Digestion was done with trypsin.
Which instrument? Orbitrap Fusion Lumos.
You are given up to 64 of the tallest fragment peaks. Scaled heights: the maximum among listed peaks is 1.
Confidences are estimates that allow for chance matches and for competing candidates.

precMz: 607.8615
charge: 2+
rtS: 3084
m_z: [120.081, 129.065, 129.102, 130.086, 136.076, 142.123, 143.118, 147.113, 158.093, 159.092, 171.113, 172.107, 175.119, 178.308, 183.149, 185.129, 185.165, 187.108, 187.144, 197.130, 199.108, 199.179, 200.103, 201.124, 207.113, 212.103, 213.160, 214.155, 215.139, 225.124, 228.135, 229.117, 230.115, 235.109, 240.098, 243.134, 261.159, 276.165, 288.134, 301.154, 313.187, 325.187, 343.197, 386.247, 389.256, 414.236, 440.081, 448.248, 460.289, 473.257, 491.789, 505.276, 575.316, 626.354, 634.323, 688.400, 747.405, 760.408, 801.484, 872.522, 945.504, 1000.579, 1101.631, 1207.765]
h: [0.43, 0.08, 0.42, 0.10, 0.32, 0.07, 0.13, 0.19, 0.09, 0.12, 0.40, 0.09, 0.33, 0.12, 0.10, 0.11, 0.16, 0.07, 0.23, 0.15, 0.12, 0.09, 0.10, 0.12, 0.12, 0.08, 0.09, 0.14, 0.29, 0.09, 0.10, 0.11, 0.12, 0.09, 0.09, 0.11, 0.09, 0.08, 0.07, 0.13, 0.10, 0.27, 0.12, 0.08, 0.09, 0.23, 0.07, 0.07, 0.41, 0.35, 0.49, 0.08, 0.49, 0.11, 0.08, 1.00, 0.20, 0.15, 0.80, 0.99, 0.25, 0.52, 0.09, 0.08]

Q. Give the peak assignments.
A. 175.119 is y1 | 276.165 is y2 | 389.256 is y3 | 460.289 is y4 | 575.316 is y5 | 688.400 is y6 | 801.484 is y7 | 872.522 is y8 | 1000.579 is y9 | 1101.631 is y10 | 215.139 is b2 | 343.197 is b3 | 414.236 is b4 | 158.093 is y1-NH3 | 491.789 is y9-H2O++ | 197.130 is b2-H2O | 325.187 is b3-H2O | 187.144 is a2 | 172.107 is internal-QA-CO | 185.129 is internal-AI | 200.103 is internal-QA | 201.124 is internal-LD-CO | 212.103 is internal-TQ-H2O | 229.117 is internal-LD | 230.115 is internal-TQ | 301.154 is internal-TQA | 313.187 is internal-QAI

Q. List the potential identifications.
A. LTQAILDALTR
How sure: firm
Alternative assignments: n/a

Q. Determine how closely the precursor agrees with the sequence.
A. The calculated m/z is 607.8588, so the error is +4.5 ppm.

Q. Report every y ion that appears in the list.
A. y1, y2, y3, y4, y5, y6, y7, y8, y9 and y10.

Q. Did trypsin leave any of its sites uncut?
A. Missed cleavages: none.